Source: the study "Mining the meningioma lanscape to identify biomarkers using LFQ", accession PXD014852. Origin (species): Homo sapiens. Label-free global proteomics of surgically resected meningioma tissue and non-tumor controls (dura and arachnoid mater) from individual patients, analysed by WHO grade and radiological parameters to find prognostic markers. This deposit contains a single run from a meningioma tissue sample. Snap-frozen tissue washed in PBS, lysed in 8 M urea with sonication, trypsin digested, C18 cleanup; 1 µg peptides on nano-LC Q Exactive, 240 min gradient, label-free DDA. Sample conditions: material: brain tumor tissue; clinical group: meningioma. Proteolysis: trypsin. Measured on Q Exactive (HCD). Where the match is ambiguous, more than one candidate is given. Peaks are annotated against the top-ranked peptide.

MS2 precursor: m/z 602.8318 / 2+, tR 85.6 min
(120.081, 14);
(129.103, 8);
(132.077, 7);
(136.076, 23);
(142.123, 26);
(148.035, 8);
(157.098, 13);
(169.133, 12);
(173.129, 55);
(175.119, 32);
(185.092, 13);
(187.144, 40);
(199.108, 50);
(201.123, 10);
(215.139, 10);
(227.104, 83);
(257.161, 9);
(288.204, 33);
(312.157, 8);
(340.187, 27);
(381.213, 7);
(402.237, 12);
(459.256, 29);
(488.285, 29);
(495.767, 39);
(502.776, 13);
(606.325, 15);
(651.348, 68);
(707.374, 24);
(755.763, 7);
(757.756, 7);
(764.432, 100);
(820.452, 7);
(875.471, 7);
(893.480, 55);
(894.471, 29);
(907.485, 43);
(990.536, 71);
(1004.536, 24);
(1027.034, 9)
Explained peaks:
175.119,y1 +R
288.204,y2 +L
488.285,y4 +AE
651.348,y5 +Y
764.432,y6 +L
893.480,y7 +E
990.536,y8 +P
495.767,y8 2+
215.139,b2 +LT
875.471,y7-H2O
187.144,a2
199.108,int. TP
227.104,int. PE
340.187,int. PEL
136.076,immonium Y
Interpretation: LTPELYAELR (99%)
PTMs: none | Elemental formula: C55H89N13O17 | Precursor mass error: -0.7 ppm | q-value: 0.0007 | From protein: Creatine kinase B-type (CKB, P12277) | Organism: Homo sapiens